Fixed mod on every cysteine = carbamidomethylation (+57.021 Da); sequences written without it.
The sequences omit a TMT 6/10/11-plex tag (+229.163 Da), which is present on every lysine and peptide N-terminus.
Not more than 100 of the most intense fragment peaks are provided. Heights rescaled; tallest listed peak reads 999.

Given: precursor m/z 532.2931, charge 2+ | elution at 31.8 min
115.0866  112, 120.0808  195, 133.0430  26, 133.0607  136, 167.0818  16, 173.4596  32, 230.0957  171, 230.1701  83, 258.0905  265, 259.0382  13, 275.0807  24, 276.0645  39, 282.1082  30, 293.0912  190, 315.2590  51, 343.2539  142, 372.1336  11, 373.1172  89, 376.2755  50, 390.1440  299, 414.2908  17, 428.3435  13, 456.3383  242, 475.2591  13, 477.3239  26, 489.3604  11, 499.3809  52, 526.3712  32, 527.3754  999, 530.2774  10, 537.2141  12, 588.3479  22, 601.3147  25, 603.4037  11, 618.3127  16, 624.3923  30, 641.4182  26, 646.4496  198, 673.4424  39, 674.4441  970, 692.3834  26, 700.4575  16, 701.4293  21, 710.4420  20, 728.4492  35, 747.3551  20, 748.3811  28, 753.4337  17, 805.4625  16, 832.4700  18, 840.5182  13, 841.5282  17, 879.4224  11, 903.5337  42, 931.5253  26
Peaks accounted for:
133.0607 y1
293.0912 y2
390.1440 y3
537.2141 y4
343.2539 b1
456.3383 b2
527.3754 b3
674.4441 b4
931.5253 b6
275.0807 y2-H2O
276.0645 y2-NH3
372.1336 y3-H2O
373.1172 y3-NH3
315.2590 a1
428.3435 a2
499.3809 a3
646.4496 a4
903.5337 a6
230.0957 internal PC-CO
258.0905 internal PC
120.0808 F immonium
133.0430 C(cam) immonium
230.1701 intact tag
Best candidate: ILAFPCN (99%)
Modifications: only the fixed ones
Chemical formula: C46[13C]4H79N10[15N]O12S
Calculated mass: 1062.5735 Da
Share of listed intensity explained: 84%
Species: Homo sapiens

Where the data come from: The biological source of the sample is Homo sapiens. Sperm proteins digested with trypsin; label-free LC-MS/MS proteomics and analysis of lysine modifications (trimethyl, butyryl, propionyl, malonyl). Sample details: material: sperm from semen; clinical group: normal. Proteins were subjected to digestion with trypsin. The spectra come from Orbitrap Fusion, and fragmentation was by HCD.